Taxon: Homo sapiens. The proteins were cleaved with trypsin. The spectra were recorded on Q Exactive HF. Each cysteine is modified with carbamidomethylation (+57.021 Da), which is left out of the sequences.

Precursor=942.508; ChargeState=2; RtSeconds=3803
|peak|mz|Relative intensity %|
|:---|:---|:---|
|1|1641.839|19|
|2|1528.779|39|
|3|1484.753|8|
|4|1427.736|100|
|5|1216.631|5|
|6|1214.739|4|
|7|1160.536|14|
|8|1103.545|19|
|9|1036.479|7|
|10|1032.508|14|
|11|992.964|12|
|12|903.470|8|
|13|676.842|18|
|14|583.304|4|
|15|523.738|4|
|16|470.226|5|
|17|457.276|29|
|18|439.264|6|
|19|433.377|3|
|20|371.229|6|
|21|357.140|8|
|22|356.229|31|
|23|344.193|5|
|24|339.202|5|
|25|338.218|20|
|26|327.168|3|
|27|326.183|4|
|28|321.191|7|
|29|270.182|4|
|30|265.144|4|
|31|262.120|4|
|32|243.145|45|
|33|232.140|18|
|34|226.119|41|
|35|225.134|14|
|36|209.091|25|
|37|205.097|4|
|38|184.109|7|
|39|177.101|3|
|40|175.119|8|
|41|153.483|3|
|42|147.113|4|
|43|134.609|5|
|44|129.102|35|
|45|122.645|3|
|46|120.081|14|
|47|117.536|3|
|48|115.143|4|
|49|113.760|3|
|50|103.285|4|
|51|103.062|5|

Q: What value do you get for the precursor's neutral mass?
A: 1883.001 Da = 2 × (m/z − 1.00728).

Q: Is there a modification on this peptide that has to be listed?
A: The answer is no.

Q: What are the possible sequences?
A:
  NKITPNLAEFAFSLYR - 0.99

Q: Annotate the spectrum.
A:
  1427.74 y12
  243.15 b2
  226.12 b2-17
  1528.78 y13
  356.23 b3
  457.28 b4
  338.22 b3-18
  1641.84 y14
  1103.55 y9
  120.08 imm. F
  225.13 b2-18
  1032.51 y8
  903.47 y7
  175.12 y1
  439.26 b4-18
  339.20 b3-17
  1216.63 y10

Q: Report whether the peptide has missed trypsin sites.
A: Yes, 1; the enzyme did not cut after K2.

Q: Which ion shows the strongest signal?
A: Ion y12 is the peak at m/z 1427.736: the last 12 residues (PNLAEFAFSLYR), charge 1+.

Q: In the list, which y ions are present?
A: y1, y7, y8, y9, y10, y12, y13 and y14.